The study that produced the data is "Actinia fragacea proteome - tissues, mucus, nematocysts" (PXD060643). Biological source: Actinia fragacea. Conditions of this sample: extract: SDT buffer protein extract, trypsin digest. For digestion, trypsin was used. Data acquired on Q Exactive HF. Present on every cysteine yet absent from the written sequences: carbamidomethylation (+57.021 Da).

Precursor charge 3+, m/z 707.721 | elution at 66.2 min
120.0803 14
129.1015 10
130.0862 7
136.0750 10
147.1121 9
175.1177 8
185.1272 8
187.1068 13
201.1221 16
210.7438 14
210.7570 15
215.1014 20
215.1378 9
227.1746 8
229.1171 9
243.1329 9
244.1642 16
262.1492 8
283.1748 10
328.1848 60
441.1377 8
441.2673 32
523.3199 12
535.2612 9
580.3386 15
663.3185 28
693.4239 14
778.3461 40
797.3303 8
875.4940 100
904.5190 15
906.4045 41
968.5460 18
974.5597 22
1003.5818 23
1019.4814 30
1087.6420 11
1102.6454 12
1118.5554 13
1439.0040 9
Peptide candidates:
  IGPNVVIGPGVVIQDGACLSR - 99%
Modified residues: only the fixed ones
Elemental formula: C92H157N27O28S
Calculated mass: 2120.1412 Da
Backbone bonds with an ion: 11 of 20
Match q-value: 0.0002
Peak labels: 175.1177 [y(1)], 262.1492 [y(2)], 535.2612 [y(4)], 663.3185 [y(6)], 778.3461 [y(7)], 906.4045 [y(8)], 1019.4814 [y(9)], 1118.5554 [y(10)], 580.3386 [b(6)], 693.4239 [b(7)], 904.5190 [b(10)], 1003.5818 [b(11)], 1102.6454 [b(12)], 523.3199 [int PNVVI]
Looks chimeric with: DVIIVPGYGLAVAK [z=2] - 147.1121 [y(1)], 215.1014 [b(2)], 328.1848 [b(3)], 441.2673 [b(4)], 875.4940 [y(9)], 974.5597 [y(10)], 1087.6420 [y(11)]